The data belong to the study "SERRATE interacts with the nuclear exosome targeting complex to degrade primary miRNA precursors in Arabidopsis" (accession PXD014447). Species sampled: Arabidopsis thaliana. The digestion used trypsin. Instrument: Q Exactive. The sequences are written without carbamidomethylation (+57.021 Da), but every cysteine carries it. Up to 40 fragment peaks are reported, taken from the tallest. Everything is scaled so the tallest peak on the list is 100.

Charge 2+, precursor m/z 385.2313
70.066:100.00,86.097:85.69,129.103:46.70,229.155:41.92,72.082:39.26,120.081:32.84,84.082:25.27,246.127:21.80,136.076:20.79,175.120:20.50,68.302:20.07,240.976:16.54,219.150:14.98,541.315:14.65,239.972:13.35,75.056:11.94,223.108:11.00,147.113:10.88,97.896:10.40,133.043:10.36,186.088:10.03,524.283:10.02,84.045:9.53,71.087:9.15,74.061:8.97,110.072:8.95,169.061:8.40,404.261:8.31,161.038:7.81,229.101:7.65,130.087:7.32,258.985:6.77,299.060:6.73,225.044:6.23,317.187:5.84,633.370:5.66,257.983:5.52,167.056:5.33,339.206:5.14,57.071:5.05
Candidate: no peptide assigned
Observed mass: 768.448 Da